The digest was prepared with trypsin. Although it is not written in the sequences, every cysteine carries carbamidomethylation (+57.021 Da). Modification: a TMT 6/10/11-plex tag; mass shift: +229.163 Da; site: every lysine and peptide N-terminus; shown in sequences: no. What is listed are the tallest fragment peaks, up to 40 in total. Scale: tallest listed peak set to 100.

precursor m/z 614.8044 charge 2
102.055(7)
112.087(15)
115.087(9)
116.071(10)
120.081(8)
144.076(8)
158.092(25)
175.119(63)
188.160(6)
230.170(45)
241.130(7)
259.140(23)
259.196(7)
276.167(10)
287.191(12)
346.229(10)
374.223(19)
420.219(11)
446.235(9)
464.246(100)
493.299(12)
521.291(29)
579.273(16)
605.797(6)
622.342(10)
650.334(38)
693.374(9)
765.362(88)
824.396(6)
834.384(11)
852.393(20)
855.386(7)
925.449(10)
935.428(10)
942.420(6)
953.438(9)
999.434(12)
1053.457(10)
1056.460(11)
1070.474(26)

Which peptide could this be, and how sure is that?
GSFEDSTTR
Match confidence: very strong

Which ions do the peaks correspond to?
464.25 -> y4, 765.36 -> b5, 175.12 -> y1, 230.17 -> tag ion, 650.33 -> b4, 521.29 -> b3, 158.09 -> y1-NH3, 259.14 -> y2-NH3, 852.39 -> b6, 374.22 -> b2, 579.27 -> y5, 112.09 -> immonium R-NH3, 493.30 -> a3, 287.19 -> b1, 834.38 -> b6-H2O, 622.34 -> a4, 925.45 -> a7, 346.23 -> a2, 276.17 -> y2, 935.43 -> b7-H2O, 953.44 -> b7, 446.24 -> y4-H2O, 120.08 -> immonium F, 102.06 -> immonium E, 259.20 -> a1, 855.39 -> y7, 605.80 -> p-H2O 2+, 942.42 -> y8, 824.40 -> a6

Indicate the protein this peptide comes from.
cGMP-dependent protein kinase 1 (PRKG1, Q13976), residues 454 to 462.

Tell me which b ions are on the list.
b1, b2, b3, b4, b5, b6 and b7.

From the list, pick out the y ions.
y1, y2, y4, y5, y7 and y8.

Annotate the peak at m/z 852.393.
Peak at m/z 852.393, assigned b6: the first 6 residues (GSFEDS), charge 1+.